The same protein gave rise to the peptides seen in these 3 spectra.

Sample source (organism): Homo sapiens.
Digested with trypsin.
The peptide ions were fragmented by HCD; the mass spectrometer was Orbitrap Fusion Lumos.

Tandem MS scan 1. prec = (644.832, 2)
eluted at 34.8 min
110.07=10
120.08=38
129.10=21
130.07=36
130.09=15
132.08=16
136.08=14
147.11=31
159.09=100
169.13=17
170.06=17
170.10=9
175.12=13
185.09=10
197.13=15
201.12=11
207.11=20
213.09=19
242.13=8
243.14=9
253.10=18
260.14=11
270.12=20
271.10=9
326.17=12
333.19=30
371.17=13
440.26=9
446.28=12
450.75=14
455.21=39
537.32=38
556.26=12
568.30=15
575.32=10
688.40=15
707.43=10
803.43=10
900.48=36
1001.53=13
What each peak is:
y1 +K: 147.11
y2 +W: 333.19
y3 +I: 446.28
y4 +E: 575.32
y5 +I: 688.40
y6 +D: 803.43
y7 +P: 900.48
y7^2: 450.75
y8 +T: 1001.53
y1-H2O: 129.10
y1-NH3: 130.09
b2-H2O: 270.12
b3-H2O: 371.17
a2: 260.14
int(PD-CO): 185.09
int(PD): 213.09
int(PDI): 326.17
int(PDIE): 455.21
int(PDIEI): 568.30
imm. W: 159.09
Peptide: WTTPDIEIWK (very high, 99%)

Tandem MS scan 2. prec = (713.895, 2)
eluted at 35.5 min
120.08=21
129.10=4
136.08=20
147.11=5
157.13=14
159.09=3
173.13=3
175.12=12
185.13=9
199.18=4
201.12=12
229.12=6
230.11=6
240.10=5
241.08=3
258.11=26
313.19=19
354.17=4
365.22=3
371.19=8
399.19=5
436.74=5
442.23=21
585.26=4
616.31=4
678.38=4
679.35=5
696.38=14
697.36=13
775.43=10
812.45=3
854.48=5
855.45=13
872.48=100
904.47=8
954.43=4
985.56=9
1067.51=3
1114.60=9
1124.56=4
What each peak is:
y1 +R: 175.12
y5: 678.38
y6 +P: 775.43
y7 +P: 872.48
y7^2: 436.74
y8 +I: 985.56
y9 +E: 1114.60
b2 +AI: 185.13
b3 +Q: 313.19
b4 +E: 442.23
y7-NH3: 855.45
a2: 157.13
int(QE-CO): 230.11
int(QE-H2O): 240.10
int(QE): 258.11
int(IPPG): 365.22
int(IQE): 371.19
imm. F: 120.08
imm. W: 159.09
Peptide: AIQEIPPGIFWR (very high, 99%)

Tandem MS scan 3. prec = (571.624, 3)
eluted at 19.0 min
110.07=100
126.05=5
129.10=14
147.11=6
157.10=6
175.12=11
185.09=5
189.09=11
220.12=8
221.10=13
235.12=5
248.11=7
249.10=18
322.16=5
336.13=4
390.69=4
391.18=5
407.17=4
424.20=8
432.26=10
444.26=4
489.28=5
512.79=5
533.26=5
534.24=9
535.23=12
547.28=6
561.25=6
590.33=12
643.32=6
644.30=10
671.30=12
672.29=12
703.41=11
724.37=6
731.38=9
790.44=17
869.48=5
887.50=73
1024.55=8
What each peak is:
y1 +R: 175.12
y4 +SLN: 489.28
y5 +T: 590.33
y6 +I: 703.41
y7 +S: 790.44
y8 +P: 887.50
y8^2: 444.26
y9 +H: 1024.55
y9^2: 512.79
y13^2: 724.37
b4: 424.20
y8-H2O: 869.48
b2-H2O: 248.11
b2-NH3: 249.10
b3-NH3: 336.13
b4-NH3: 407.17
b5-H2O: 534.24
b5-NH3: 535.23
b6-H2O: 671.30
b6-NH3: 672.29
int(PS-CO): 157.10
int(PS): 185.09
int(TS): 189.09
int(HP): 235.12
imm. H: 110.07
Peptide: QHSAQHHPSITSLNR (very high, 99%)

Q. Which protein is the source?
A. Teneurin-3 (TENM3, Q9P273).